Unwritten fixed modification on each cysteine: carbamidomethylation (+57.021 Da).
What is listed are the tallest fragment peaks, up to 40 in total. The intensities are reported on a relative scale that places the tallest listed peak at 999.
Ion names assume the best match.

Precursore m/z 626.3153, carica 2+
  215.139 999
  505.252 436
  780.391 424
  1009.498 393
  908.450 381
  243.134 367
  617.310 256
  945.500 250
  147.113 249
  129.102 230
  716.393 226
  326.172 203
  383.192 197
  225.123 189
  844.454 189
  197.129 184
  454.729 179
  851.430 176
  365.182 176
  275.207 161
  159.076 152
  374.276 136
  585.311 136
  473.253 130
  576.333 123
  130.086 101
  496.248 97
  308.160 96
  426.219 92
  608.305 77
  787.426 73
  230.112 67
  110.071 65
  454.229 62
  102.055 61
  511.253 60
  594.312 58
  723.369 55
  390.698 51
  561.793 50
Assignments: 215.139 is a2 | 505.252 is y10^2 | 780.391 is y7 | 1009.498 is y10 | 908.450 is y9 | 243.134 is b2 | 617.310 is precursor-H2O^2 | 945.500 is y10-CH4SO | 147.113 is y1 | 129.102 is y1-H2O | 716.393 is y7-CH4SO | 326.172 is b3-H2O | 383.192 is b4-H2O | 225.123 is b2-H2O | 844.454 is y9-CH4SO | 454.729 is y9^2 | 851.430 is y8 | 275.207 is y2 | 159.076 is TG internal | 374.276 is y3 | 473.253 is y10-CH4SO^2 | 576.333 is y5 | 130.086 is y1-NH3 | 496.248 is y10-H2O^2 | 426.219 is y8^2 | 787.426 is y8-CH4SO | 230.112 is TGA internal | 454.229 is b5-H2O | 102.055 is a1 | 511.253 is b6-H2O | 594.312 is precursor-CH4SO^2 | 723.369 is y6 | 390.698 is y7^2 | 561.793 is y11^2
Best hit: ELTGAGM(ox)SDVKK
How sure: almost certain
Modified residues: oxidation on M7
Chemical formula: C51H90N14O20S
Calculated monoisotopic mass: 1250.6177 Da
Precursor mass error: -1.3 ppm
Explained intensity: 90%
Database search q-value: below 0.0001
Measured neutral mass: 1250.616 Da
Residues the ladder does not order: S8-D9

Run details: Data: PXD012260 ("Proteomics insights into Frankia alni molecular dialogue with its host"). The biological material was derived from Frankia alni ACN14a. Recorded for this sample: strain: ACN14a. Cleavage enzyme: trypsin. Instrument used: Q Exactive.